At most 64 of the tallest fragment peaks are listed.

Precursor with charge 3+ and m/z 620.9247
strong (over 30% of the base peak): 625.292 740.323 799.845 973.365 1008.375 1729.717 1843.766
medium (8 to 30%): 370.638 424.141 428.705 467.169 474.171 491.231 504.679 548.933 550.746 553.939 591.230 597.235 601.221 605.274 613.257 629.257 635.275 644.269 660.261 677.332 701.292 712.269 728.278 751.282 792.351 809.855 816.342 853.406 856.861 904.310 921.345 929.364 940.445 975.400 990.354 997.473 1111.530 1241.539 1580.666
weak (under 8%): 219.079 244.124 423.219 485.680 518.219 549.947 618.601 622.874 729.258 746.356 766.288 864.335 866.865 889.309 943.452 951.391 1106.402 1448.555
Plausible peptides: {"MMDKDENGSLDMAEFK": "99%"}
Mods: none
Formula: C76H121N19O29S3
Calculated monoisotopic mass: 1859.7740 Da
Mass error: -11.7 ppm
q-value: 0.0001
From protein: Calcium-binding protein NCS-1 (PDIGIT_LOCUS8124, A0A9W4UEP1)
Protein positions: 155-170
Taxon: Periconia digitata
Precursor neutral mass: 1859.752 Da
Order not fixed by the main ion series: D3-E6, M12-A13, E14-K16
Peak labels: 740.32 = y6 | 799.85 = y14²⁺ | 1729.72 = y15 | 625.29 = y5 | 1008.38 = b9 | 853.41 = y7 | 1580.67 = y14-H2O | 990.35 = b9-H2O | 997.47 = y9 | 904.31 = b8-NH3 | 856.86 = y15-NH3²⁺ | 940.45 = y8 | 921.35 = b8 | 1111.53 = y10 | 864.34 = b7 | 423.22 = y3

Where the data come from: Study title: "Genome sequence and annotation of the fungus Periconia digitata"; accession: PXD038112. Sample species: Periconia digitata. Sample conditions: strain: Y3 (CNCM I-4278); material: mycelium. Protease used: trypsin. Spectrometer: timsTOF Pro.